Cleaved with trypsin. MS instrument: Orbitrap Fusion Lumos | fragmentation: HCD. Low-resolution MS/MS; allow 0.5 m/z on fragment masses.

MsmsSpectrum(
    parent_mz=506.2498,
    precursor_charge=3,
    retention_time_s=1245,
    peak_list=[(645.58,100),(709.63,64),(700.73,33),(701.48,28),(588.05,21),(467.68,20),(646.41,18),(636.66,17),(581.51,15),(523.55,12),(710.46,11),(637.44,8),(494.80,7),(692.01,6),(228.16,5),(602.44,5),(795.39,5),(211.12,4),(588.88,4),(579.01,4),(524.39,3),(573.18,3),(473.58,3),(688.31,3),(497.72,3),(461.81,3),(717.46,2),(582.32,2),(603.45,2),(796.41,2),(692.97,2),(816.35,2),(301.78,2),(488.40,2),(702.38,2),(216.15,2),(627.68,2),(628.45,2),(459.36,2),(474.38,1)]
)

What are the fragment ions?
602.44 -> y(5), 717.46 -> y(6), 494.80 -> y(8)++, 523.55 -> y(9)++, 588.05 -> y(10)++, 645.58 -> y(11)++, 709.63 -> y(12)++, 228.16 -> b(2), 211.12 -> b(2)-NH3, 636.66 -> y(11)-H2O++ or y(11)-NH3++, 603.45 -> y(5) isotope

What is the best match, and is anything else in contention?
VQDEGRDDGLREK
Match probability: 99%

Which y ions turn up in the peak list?
y5, y6, y8, y9, y10, y11 and y12.

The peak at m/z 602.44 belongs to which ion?
Identity of m/z 602.44: y(5) - the last 5 residues (GLREK), charge 1+.

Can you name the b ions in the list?
b2.